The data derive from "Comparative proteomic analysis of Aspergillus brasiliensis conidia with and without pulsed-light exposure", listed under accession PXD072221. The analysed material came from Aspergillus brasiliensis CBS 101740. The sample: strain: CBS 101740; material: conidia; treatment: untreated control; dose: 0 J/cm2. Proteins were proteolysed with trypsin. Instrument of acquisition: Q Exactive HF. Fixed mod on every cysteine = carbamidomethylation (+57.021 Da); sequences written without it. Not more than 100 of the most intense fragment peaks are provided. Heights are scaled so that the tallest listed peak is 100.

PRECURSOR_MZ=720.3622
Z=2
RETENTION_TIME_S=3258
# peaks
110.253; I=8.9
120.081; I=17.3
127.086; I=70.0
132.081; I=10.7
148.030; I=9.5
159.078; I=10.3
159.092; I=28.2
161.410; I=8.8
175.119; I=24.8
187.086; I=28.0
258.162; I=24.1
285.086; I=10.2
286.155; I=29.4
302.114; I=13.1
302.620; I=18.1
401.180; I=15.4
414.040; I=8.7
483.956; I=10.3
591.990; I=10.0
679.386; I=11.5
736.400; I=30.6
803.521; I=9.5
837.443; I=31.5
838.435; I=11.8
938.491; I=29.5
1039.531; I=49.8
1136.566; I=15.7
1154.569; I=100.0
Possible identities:
1. VWDTTTGYLVER | confident
Elemental formula: C65H98N16O21 | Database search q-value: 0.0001 | Source protein: Transcriptional repressor Tup1 N-terminal domain-containing protein (ASPBRDRAFT_77492, A0A1L9UC97) | Position in protein: 441-452 | Organism: Aspergillus brasiliensis | Observed mass: 1438.710 Da
What each peak is: 175.119 [y1] | 679.386 [y5] | 736.400 [y6] | 837.443 [y7] | 938.491 [y8] | 1039.531 [y9] | 1154.569 [y10] | 286.155 [b2] | 401.180 [b3] | 1136.566 [b10] | 258.162 [a2] | 159.078 [int TG] | 302.114 [int WD] | 159.092 [immonium W]